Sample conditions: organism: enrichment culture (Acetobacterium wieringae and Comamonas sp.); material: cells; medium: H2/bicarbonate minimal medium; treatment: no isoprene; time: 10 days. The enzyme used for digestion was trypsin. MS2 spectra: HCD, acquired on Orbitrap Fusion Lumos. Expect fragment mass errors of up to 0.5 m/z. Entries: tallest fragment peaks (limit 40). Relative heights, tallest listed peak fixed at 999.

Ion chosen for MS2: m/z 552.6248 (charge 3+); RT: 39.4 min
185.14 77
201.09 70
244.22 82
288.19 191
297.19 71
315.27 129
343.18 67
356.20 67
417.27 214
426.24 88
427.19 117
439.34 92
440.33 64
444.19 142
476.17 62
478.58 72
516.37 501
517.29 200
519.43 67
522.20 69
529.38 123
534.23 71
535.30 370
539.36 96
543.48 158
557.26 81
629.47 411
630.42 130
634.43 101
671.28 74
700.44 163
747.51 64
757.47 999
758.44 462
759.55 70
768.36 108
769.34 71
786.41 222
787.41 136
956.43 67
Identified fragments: 244.22 (b2), 288.19 (y2), 297.19 (b3-18), 315.27 (y5^2+ or b3), 417.27 (y3), 426.24 (b4-18), 427.19 (b4-17), 444.19 (b4), 516.37 (y4), 517.29 (y4 iso1), 539.36 (b5-18), 557.26 (b5), 629.47 (y5), 630.42 (y5 iso1), 671.28 (b6), 700.44 (y6), 757.47 (y7), 758.44 (y7 iso1), 768.36 (b7-18), 786.41 (b7), 787.41 (b7 iso1), 956.43 (b9)
Possible sequences: {"ENAELNDLGALVEIR": "99%"}
Mods: none; Elemental formula: C70H118N20O26; Error: -0.0 ppm; Explained intensity: 73%; Cleavages seen: 11 of 14; Precursor neutral mass: 1654.853 Da; Stretches of unproven order: E1-N2, A3-E4, I14-R15